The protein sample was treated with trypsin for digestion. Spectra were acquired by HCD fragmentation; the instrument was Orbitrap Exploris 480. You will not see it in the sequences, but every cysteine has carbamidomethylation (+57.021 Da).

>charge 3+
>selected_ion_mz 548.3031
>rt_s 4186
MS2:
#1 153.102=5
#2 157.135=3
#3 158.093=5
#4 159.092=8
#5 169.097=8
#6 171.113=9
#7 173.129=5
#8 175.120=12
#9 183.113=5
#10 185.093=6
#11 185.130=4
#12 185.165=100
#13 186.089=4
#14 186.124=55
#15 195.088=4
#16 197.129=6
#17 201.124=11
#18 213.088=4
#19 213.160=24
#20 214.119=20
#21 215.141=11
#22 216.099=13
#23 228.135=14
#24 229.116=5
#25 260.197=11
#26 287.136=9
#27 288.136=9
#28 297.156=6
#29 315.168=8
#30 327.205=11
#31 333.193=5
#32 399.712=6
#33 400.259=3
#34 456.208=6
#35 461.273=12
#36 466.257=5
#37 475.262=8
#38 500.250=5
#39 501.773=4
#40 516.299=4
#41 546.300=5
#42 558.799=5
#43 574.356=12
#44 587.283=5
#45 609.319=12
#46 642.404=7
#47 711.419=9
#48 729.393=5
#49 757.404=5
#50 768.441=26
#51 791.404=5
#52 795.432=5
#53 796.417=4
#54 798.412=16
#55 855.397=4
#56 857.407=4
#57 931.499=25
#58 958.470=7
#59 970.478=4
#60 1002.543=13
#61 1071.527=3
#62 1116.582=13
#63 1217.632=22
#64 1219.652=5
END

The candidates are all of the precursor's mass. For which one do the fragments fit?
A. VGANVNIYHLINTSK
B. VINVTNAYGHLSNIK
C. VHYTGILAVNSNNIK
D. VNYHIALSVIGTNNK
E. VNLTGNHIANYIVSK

B fits best. Matched b and y fragment ions: 1 for A, 15 for B, 1 for C, 1 for D and 2 for E.

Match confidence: secure
Fragment matches: 158.093 is internal NA-CO, 173.129 is internal VT-CO, 183.113 is internal VT-H2O, 185.165 is a2, 186.089 is internal NA, 186.124 is internal NV-CO, 195.088 is internal GH, 201.124 is internal VT, 213.160 is b2, 214.119 is internal NV, 216.099 is internal TN, 228.135 is internal IN, 260.197 is y2, 287.136 is internal TNA, 297.156 is internal NVT-H2O, 315.168 is internal NVT, 327.205 is b3, 461.273 is y4, 466.257 is y8^2, 501.773 is y9^2, 558.799 is y10^2, 574.356 is y5, 609.319 is y11^2, 711.419 is y6, 768.441 is y7, 931.499 is y8, 1002.543 is y9, 1116.582 is y10, 1217.632 is y11